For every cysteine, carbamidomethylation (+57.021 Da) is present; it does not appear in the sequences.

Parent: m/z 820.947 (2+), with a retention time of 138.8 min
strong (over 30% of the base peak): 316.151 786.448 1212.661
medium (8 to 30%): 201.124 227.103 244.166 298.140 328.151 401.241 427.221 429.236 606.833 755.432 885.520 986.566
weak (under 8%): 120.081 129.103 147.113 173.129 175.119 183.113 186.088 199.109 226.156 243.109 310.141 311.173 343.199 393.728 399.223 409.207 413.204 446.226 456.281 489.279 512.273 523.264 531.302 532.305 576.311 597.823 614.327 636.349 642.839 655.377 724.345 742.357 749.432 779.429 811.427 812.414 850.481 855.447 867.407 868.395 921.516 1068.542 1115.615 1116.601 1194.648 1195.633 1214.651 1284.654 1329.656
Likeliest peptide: LSDIPETVPLSTVNR
Confidence in the match: 99%
PTMs: none | Calculated monoisotopic mass: 1639.8781 Da | Explained intensity: 74% | Backbone bonds with an ion: 10 of 14 | Organism: Homo sapiens | Observed mass: 1639.879 Da
Fragment matches: 173.129 is a2; 175.119 is y1; 183.113 is b2-H2O; 199.109 is int PE-CO; 201.124 is b2; 227.103 is int PE; 298.140 is b3-H2O; 310.141 is int PET-H2O; 316.151 is b3; 328.151 is int PET; 393.728 is y7++; 399.223 is int PLST; 401.241 is a4; 413.204 is int SDIP; 427.221 is int PETV; 429.236 is b4; 489.279 is y4; 576.311 is y5; 597.823 is y11-H2O++; 606.833 is y11++; 786.448 is y7; 855.447 is b8; 885.520 is y8; 986.566 is y9; 1115.615 is y10; 1194.648 is y11-H2O; 1195.633 is y11-NH3; 1212.661 is y11
Likely also present: LSDEEM(ox)ATILSFNR/2 at m/z 821.39, with 523.264 is y4; 636.349 is y5; 749.432 is y6; 850.481 is y7; 921.516 is y8

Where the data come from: Source organism: Homo sapiens. Sample details: method: Q Exactive, LC-MS/MS. MS/MS fragmentation: HCD.